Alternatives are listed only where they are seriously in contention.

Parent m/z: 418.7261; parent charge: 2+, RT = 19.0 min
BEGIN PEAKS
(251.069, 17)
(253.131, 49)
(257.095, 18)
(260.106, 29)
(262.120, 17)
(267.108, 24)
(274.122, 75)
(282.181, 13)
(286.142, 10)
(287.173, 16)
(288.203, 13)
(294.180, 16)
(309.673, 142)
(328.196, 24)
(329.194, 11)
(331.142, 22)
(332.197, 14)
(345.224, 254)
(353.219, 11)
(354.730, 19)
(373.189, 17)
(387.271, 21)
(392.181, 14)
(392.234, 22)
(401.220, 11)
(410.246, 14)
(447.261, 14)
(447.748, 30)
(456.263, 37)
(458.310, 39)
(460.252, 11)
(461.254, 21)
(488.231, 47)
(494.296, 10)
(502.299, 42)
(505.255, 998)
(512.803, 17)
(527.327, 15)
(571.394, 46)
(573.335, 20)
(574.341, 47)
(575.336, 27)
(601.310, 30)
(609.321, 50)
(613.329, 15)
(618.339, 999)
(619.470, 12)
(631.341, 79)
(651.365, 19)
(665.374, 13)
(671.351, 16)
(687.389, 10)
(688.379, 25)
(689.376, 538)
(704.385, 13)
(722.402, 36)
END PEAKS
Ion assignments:
m/z 618.339: y5
m/z 505.255: y4
m/z 689.376: y6
m/z 345.224: y3
m/z 309.673: y5 2+
m/z 274.122: int. IC[Carbamidomethyl]
m/z 253.131: y4 2+
m/z 488.231: y4-NH3
m/z 601.310: y5-NH3
m/z 260.106: int. C[Carbamidomethyl]V
m/z 328.196: y3-NH3
m/z 331.142: int. C[Carbamidomethyl]VA
m/z 373.189: int. IC[Carbamidomethyl]V
m/z 332.197: b3
Possible sequences:
  FAIC[Carbamidomethyl]VAR (prob. 0.95)
Modifications: carbamidomethylation on C4 | Monoisotopic mass: 835.4374 Da | Matched intensity: 78% | Bonds covered: 4 of 6 | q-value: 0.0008 | Species: Myxococcus xanthus | Stretches of unproven order: V5-R7

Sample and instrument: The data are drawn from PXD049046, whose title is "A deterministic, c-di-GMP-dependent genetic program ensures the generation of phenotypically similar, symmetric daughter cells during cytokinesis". Origin (species): Myxococcus xanthus. The sample: material: cells; treatment: biotin 100 µM and cephalexin 35 µg/ml; time: 4 h; medium: 1% CTT liquid medium; extract: streptavidin enrichment of biotinylated proteins, on-bead tryptic digest. The protease here was trypsin. The instrument in this experiment was Orbitrap Exploris 480; ions were fragmented by HCD.